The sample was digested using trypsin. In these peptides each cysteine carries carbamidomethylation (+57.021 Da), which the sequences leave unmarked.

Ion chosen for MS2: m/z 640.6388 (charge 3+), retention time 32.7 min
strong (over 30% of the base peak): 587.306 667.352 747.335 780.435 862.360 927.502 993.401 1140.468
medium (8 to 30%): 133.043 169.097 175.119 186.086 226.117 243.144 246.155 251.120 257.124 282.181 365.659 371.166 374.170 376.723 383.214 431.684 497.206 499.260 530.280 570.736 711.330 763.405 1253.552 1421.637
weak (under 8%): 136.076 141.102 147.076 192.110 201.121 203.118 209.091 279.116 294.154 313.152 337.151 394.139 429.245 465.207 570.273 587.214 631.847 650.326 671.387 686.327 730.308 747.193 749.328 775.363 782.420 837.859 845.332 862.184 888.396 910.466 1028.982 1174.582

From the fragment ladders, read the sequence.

The precursor at m/z 640.6388 with charge 3+ has a neutral mass of 1918.895 Da.

y ions read from the C-terminal end; the starting point is water plus a proton (19.018):
y1 175.119: +156.101 = R
y2 246.155: +71.036 = A
y3 383.214: +137.059 = H
y4 530.280: +147.066 = F
y5 587.306: +57.026 = G
y6 747.335: +160.029 = C(+57.02)
y7 862.360: +115.025 = D
y8 993.401: +131.041 = M
y9 1140.468: +147.067 = F
y10 1253.552: +113.084 = L/I
y12 1421.637: +168.085 = a gap, perhaps A + P
Delta (MH+ - last y): 498.26 = an unread stretch

b ladder, starting at 1.007 for a proton, read from the N-terminus:
b(n) 257.124: +256.117 = possibly Q + Q
b(n) 371.166: +114.042 = N
b(n) 499.260: +128.094 = K
b(n) 667.352: +168.092 = a gap, perhaps A + P
b(n) 780.435: +113.083 = L/I
b(n) 927.502: +147.067 = F

Reading, N- to C-terminus: [gap 256.117]NK[gap 168.092]LFMDCGFHAR (unresolved stretches are given as masses). I and L are not distinguished.

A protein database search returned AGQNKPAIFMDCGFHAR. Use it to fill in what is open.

The gap of 256.117 is AGQ, calculated 256.117.
The gap of 168.092 is PA, calculated 168.090.
Calculated mass 1918.893 Da; observed 1918.895 Da.

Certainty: 0.99
Annotation: 175.119 is y1; 246.155 is y2; 383.214 is y3; 192.110 is y3++; 530.280 is y4; 587.306 is y5; 294.154 is y5++; 747.335 is y6; 374.170 is y6++; 862.360 is y7; 431.684 is y7++; 993.401 is y8; 497.206 is y8++; 1140.468 is y9; 570.736 is y9++; 1253.552 is y10; 1421.637 is y12; 711.330 is y12++; 775.363 is y13++; 257.124 is b3; 371.166 is b4; 499.260 is b5; 667.352 is b7; 780.435 is b8; 927.502 is b9; 570.273 is y5-NH3; 730.308 is y6-NH3; 365.659 is y6-NH3++; 845.332 is y7-NH3; 650.326 is b7-NH3; 763.405 is b8-NH3; 910.466 is b9-NH3; 141.102 is int PA-CO; 169.097 is int PA; 186.086 is int GQ; 243.144 is int NK; 251.120 is int FM-CO; 279.116 is int FM; 282.181 is int PAI; 394.139 is int FMD; 429.245 is int PAIF; 133.043 is C(cam) immonium